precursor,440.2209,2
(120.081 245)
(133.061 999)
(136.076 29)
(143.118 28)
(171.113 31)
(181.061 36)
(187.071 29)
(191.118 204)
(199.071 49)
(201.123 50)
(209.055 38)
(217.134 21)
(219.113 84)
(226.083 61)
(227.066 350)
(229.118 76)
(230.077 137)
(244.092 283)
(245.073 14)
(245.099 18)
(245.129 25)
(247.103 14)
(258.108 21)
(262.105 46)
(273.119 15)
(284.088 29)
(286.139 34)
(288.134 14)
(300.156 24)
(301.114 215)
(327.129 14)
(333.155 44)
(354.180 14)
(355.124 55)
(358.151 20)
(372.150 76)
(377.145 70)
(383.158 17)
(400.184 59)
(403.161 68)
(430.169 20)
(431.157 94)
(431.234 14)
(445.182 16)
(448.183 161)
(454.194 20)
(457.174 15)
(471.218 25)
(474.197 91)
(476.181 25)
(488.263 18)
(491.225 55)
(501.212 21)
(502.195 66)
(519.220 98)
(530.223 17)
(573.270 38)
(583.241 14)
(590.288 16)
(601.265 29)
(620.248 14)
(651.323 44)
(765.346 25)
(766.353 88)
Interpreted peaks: 120.081 [immonium F]; 136.076 [immonium Y]; 201.123 [a2]; 229.118 [b2]; 431.234 [y3]; 488.263 [y4]; 651.323 [y5]; 766.353 [y6]
Top hit: IDYGHFK
Chance of being right: 0.90
Not ruled out: none
Mods: none | Intensity explained: 12% | Bonds covered: 4 of 6 | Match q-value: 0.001 | From protein: Glutathione reductase (AO090005001092, Q2UQV0) | Position in protein: 84-90 | Protein's organism: Aspergillus oryzae | Order not shown by the fragments: H5-K7

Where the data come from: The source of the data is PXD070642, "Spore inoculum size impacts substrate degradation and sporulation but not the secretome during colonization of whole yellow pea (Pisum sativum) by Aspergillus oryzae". The study covers Lathyrus oleraceus and Aspergillus oryzae RIB40. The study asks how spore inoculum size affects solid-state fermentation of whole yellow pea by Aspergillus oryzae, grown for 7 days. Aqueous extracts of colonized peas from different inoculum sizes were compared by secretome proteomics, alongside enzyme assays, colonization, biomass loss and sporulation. Experimental condition: material: aqueous extract of colonized pea; time: 7 days; medium: whole yellow pea (solid-state fermentation). enzyme=trypsin. The spectra were recorded on Orbitrap Exploris 480.